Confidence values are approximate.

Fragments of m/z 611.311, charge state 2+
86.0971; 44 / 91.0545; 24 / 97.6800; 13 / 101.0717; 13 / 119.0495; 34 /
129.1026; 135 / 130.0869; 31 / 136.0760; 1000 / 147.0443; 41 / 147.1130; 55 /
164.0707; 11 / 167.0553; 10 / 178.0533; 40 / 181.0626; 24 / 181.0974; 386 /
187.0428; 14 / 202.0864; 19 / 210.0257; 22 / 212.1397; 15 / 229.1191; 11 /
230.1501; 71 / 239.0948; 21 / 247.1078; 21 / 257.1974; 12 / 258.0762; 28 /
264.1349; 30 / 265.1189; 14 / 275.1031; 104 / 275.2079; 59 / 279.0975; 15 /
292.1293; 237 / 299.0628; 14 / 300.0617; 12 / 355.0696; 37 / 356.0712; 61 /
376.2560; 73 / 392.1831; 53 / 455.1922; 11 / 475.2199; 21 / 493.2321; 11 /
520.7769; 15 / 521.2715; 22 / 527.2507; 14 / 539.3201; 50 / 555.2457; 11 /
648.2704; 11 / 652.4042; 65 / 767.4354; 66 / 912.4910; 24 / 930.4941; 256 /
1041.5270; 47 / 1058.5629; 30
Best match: YQYDLYTKK [high, 99%]
Chemical formula: C58H84N12O17; Matched intensity: 75%; Backbone bonds with an ion: 8 of 8; Protein match: Large ribosomal subunit protein uL29m (LtaPh_0402500, A0A640K7U3); Residues: 404-412; Species: Leishmania tarentolae; Residues the ladder does not order: none
Assignments: 86.10 L/I immonium | 101.07 Q immonium | 129.10 y1-18 | 130.09 y1-17 | 136.08 Y immonium | 147.11 y1 | 212.14 internal-TK-18 | 229.12 internal-DL | 230.15 internal-TK | 247.11 internal-YT-18 | 257.20 y2-18 | 264.13 a2 | 265.12 internal-YT | 275.10 b2-17 | 275.21 y2 | 279.10 internal-YD | 292.13 b2 | 376.26 y3 | 392.18 internal-YDL | 455.19 b3 | 493.23 internal-DLYT | 520.78 y8-18(2+) | 521.27 y8-17(2+) | 539.32 y4 | 555.25 internal-YDLY | 652.40 y5 | 767.44 y6 | 912.49 y7-18 | 930.49 y7 | 1041.53 y8-17 | 1058.56 y8

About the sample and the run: Organisms in this study: Leishmania tarentolae and Trypanosoma cruzi cruzi. Protein digestion was performed with trypsin. Measured on Q Exactive.